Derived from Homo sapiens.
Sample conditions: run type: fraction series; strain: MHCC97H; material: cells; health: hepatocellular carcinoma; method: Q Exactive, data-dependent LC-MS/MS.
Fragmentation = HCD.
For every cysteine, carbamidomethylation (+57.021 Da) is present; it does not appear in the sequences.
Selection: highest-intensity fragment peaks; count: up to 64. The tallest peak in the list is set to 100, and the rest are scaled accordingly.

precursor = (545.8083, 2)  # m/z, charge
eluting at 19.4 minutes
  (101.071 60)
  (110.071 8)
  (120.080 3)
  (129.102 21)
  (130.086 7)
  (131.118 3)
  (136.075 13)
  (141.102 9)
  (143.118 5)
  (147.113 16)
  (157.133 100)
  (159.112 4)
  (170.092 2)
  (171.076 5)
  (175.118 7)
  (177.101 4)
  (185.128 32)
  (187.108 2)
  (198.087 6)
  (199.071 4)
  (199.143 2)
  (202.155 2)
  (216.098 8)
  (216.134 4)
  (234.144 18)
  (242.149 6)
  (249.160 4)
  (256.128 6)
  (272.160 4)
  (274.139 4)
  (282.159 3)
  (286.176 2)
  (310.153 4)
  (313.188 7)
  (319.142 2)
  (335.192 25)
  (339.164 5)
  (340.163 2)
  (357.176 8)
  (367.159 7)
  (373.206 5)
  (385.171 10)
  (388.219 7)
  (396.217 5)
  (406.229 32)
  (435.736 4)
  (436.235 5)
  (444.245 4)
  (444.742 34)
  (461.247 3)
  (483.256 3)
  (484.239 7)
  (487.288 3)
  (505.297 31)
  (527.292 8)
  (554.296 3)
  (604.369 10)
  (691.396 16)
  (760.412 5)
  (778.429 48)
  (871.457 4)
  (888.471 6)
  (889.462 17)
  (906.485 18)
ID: ALQSSVVATSK (very high)
Modified residues: none
Monoisotopic mass: 1089.6030 Da
Bonds covered: 9 of 10
From protein: Pinin (PNN, Q9H307)
Position in protein: 111-121
Organism: Homo sapiens
Observed mass: 1089.602 Da
Residues whose order the peaks leave open: A1-L2
Peak labels: 147.11 [y1], 234.14 [y2], 335.19 [y3], 406.23 [y4], 505.30 [y5], 604.37 [y6], 691.40 [y7], 778.43 [y8], 906.49 [y9], 185.13 [b2], 313.19 [b3], 129.10 [y1-H2O], 130.09 [y1-NH3], 216.13 [y2-H2O], 388.22 [y4-H2O], 487.29 [y5-H2O], 760.41 [y8-H2O], 888.47 [y9-H2O], 889.46 [y9-NH3], 444.74 [y9-H2O 2+], 157.13 [a2], 159.11 [internal SV-CO], 187.11 [internal SV], 198.09 [internal QS-H2O], 199.14 [internal VV], 216.10 [internal QS], 242.15 [internal LQ], 256.13 [internal SSV-H2O], 272.16 [internal VAT], 274.14 [internal SSV], 286.18 [internal SVV], 373.21 [internal SSVV], 101.07 [Imm-Q]